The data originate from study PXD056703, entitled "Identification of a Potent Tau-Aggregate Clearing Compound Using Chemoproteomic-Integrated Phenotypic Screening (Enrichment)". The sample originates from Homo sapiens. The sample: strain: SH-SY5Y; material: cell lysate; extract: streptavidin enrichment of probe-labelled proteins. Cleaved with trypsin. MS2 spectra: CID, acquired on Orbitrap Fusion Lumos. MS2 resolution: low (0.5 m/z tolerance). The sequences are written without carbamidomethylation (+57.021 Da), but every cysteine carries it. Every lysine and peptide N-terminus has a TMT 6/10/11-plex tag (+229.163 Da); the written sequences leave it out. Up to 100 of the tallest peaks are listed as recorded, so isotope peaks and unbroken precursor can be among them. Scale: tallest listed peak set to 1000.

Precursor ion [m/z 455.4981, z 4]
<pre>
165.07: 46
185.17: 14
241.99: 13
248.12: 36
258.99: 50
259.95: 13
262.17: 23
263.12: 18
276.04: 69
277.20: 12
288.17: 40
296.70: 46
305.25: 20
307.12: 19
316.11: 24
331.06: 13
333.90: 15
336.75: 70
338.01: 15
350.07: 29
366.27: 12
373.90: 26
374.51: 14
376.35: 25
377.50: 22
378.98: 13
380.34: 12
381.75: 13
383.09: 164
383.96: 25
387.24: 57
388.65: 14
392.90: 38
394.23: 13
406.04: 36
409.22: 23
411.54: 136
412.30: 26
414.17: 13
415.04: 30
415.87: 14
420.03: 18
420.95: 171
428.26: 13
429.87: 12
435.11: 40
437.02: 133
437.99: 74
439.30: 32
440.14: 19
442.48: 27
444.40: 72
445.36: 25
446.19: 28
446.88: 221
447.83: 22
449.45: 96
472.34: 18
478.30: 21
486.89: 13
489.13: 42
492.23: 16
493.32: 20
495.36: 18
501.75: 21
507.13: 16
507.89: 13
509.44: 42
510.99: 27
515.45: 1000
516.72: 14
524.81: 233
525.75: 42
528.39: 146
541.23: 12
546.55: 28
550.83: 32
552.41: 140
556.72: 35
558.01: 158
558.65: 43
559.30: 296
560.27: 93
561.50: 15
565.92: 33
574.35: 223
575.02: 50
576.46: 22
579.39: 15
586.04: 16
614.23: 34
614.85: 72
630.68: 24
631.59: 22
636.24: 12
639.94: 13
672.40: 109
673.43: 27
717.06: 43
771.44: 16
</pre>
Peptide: FQSGDFHVIN[+0.9840]GVLR, probability 90%
Modified residues: deamidation on N10
Elemental formula: C80[13C]4H128N21[15N]O23
Calculated monoisotopic mass: 1817.9627 Da
Mass error: +0.3 ppm
Cleavages seen: 7 of 13
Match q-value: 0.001
Protein match: Exportin-2 (CSE1L, P55060)
Residues: 138-151
Observed mass: 1817.963 Da
Order not fixed by the main ion series: F1-D5, F6-H7, L13-R14
Explained peaks:
288.17: y2
387.24: y3
444.40: y4
445.36: y4+i
515.45: b7-H2O(2+)
524.81: b7(2+)
528.39: y9(2+)
559.30: y5
560.27: y5+i
574.35: b8(2+) or b3-H2O
672.40: y6
673.43: y6+i